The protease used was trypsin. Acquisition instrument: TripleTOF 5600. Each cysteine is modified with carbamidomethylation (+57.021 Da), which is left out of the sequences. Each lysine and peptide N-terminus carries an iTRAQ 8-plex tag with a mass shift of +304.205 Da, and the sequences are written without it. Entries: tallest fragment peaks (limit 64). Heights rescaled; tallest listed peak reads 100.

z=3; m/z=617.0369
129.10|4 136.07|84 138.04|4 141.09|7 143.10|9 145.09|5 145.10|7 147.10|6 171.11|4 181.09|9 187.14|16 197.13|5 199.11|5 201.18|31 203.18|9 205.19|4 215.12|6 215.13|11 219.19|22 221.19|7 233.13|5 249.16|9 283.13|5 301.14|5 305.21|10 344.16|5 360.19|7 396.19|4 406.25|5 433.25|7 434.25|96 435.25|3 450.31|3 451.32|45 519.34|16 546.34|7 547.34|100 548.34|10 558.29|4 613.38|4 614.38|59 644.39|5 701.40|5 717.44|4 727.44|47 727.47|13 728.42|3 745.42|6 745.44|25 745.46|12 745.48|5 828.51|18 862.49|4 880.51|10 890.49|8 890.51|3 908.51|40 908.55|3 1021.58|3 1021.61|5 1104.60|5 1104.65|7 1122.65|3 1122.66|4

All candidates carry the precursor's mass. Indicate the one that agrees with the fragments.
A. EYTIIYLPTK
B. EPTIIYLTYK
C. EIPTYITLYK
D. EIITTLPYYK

Answer: C (EIPTYITLYK). Series b and y, matched ions: 2 for A, 7 for B, 12 for C and 4 for D.

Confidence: secure, 99%
Annotated peaks: 199.11 is int(PT) | 406.25 is a1 | 434.25 is b1 | 451.32 is y1 | 519.34 is a2 | 547.34 is b2 | 614.38 is y2 | 644.39 is b3 | 717.44 is a4 | 727.44 is b4-H2O | 727.47 is y3 | 745.44 is b4 | 828.51 is y4 | 880.51 is a5 | 890.49 is b5-H2O | 908.51 is b5 | 1021.58 is b6 | 1104.65 is y6 | 1122.65 is b7